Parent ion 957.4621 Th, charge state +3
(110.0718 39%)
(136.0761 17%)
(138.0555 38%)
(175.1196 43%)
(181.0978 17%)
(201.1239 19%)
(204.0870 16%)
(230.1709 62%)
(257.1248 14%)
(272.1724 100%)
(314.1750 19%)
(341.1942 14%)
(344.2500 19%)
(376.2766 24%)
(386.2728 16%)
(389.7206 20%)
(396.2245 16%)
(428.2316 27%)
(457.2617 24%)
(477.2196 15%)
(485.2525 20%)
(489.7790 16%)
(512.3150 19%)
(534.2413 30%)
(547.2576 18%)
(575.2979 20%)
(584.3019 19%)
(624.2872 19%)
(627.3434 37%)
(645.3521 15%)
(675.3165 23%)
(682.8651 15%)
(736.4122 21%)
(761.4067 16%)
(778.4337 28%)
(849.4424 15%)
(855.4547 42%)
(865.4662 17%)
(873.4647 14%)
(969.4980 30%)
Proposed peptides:
1) [TMT6plex]-RGS[Phospho]DIDNPTLTVTDISPPSRS[Phospho]PR (very likely)
2) [TMT6plex]-RGS[Phospho]DIDNPTLTVTDISPPS[Phospho]RSPR (long shot)
Modifications: a TMT 6/10/11-plex tag on the N-terminus, phosphorylation on S3 and phosphorylation on S21
Error: +2.4 ppm
Protein's organism: Mus musculus
Order not shown by the fragments: G2-D6, P8-S21
Ions assigned (top candidate):
(110.0718 39%) [?]
(136.0761 17%) [?]
(138.0555 38%) [?]
(175.1196 43%) [y1]
(181.0978 17%) [?]
(201.1239 19%) [int(TV)]
(204.0870 16%) [?]
(230.1709 62%) [tag ion]
(257.1248 14%) [?]
(272.1724 100%) [y2]
(314.1750 19%) [b4-98^2]
(341.1942 14%) [y3-98]
(344.2500 19%) [?]
(376.2766 24%) [?]
(386.2728 16%) [b1]
(389.7206 20%) [y7-98^2]
(396.2245 16%) [?]
(428.2316 27%) [b6-98^2]
(457.2617 24%) [?]
(477.2196 15%) [b6^2]
(485.2525 20%) [b7-98^2]
(489.7790 16%) [y9-98^2]
(512.3150 19%) [b3-98]
(534.2413 30%) [b7^2]
(547.2576 18%) [?]
(575.2979 20%) [?]
(584.3019 19%) [b9-98^2]
(624.2872 19%) [b9-18^2]
(627.3434 37%) [b4-98]
(645.3521 15%) [?]
(675.3165 23%) [?]
(682.8651 15%) [?]
(736.4122 21%) [?]
(761.4067 16%) [?]
(778.4337 28%) [y7-98]
(849.4424 15%) [?]
(855.4547 42%) [b6-98]
(865.4662 17%) [y8-98]
(873.4647 14%) [?]
(969.4980 30%) [b7-98]

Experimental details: The sample was sourced from Mus musculus. Recorded for this sample: strain: C57BL/6J; material: pancreatic islets.